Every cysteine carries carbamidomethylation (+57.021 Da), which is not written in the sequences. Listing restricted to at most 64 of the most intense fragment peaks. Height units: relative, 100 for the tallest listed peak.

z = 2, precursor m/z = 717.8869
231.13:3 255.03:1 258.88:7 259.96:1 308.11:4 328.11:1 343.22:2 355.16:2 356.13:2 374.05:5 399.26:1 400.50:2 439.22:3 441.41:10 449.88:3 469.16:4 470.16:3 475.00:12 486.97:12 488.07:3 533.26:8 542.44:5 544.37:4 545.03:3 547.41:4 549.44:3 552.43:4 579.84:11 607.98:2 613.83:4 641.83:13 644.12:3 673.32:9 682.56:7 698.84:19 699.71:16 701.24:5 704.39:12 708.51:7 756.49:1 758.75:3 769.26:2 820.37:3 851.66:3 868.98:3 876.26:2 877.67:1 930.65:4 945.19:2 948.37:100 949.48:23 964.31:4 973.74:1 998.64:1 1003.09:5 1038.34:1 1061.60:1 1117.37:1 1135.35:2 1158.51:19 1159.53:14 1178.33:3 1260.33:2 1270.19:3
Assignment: [Acetyl]-FSPIPFPPLSYK
How sure: 65%
Other contenders: none in contention
Fragment assignments: {"374.05": "b3", "469.16": "b4-H2O", "475.00": "y8^2", "486.97": "b4", "488.07": "b4 M+1", "579.84": "y10^2", "704.39": "y6", "948.37": "y8", "949.48": "y8 M+1", "1158.51": "y10", "1159.53": "y10 M+1"}

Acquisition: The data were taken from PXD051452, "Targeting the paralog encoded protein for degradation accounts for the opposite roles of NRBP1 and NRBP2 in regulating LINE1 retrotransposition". Species: Homo sapiens. Recorded for this sample: strain: MCF-7; material: cells; extract: immunoprecipitate, in-gel trypsin digest. Proteins were cut into peptides with trypsin. MS2 resolution: low (0.5 m/z tolerance).